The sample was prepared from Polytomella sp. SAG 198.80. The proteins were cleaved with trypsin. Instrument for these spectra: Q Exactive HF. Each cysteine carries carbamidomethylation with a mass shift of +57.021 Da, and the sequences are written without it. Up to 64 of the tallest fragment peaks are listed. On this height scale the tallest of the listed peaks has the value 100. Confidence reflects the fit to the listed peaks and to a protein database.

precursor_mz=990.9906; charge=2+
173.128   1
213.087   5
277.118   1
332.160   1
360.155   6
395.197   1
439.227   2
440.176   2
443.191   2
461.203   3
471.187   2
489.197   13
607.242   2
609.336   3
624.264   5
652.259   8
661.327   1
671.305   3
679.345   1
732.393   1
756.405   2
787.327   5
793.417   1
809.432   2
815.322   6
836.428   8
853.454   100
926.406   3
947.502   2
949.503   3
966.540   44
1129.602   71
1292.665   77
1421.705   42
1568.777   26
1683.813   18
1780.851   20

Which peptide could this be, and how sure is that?
SLPDFEYYLPFGLTYR - almost certain

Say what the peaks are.
173.128 (a2) | 213.087 (int PD) | 277.118 (int FE) | 360.155 (int PDF) | 395.197 (b4-H2O) | 439.227 (y3) | 489.197 (int PDFE) | 609.336 (y5) | 652.259 (int PDFEY) | 671.305 (b6-H2O) | 679.345 (int PFGLTY) | 756.405 (y6) | 815.322 (int PDFEYY) | 836.428 (y7-NH3) | 853.454 (y7) | 949.503 (y8-NH3) | 966.540 (y8) | 1129.602 (y9) | 1292.665 (y10) | 1421.705 (y11) | 1568.777 (y12) | 1683.813 (y13) | 1780.851 (y14)